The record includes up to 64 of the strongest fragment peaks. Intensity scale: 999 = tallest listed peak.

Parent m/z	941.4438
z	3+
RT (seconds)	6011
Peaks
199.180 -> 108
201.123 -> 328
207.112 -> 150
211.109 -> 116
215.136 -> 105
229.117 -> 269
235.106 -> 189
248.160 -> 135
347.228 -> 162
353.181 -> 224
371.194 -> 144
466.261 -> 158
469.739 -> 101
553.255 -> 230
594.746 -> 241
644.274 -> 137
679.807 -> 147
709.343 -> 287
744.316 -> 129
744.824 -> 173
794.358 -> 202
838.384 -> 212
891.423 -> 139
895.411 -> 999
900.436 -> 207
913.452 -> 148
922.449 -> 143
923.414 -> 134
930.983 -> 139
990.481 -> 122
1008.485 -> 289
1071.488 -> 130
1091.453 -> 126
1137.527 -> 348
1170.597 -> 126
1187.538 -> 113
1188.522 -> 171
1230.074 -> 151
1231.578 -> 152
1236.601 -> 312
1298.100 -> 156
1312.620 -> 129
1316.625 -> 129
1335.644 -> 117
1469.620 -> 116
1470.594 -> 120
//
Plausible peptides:
1. EVAPVTM[Oxidation]GHEFSGEVVEIGEGVENYK (90%)
PTMs: oxidation on M7 | Molecular formula: C123H188N30O44S | Precursor mass error: -0.7 ppm | Intensity explained: 52% | Source protein: Acetoin reductase/2,3-butanediol dehydrogenase (BATR1942_00630, A0ABM5LTJ7) | Residues the ladder does not order: E1-V2, A3-G13, G21-V22, E23-K26
Peak identities: 201.123 = a2; 207.112 = int. FS-CO; 211.109 = b2-H2O; 229.117 = b2; 235.106 = int. FS; 553.255 = y4; 679.807 = b13++; 709.343 = y6; 744.316 = b14++; 744.824 = b14++ M+1; 838.384 = y7; 895.411 = y8; 990.481 = y9-H2O; 1008.485 = y9; 1137.527 = y10; 1236.601 = y11; 1335.644 = y12; 1469.620 = b14-H2O

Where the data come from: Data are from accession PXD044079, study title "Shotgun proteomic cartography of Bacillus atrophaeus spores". The sample was obtained from Bacillus atrophaeus ATCC 9372. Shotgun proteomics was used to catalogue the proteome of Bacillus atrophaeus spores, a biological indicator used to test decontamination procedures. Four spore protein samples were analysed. Sample conditions: strain: ATCC 9372; material: spores; extract: SDS-PAGE single band, trypsin digest. Digestion: trypsin. MS/MS acquired on Q Exactive HF.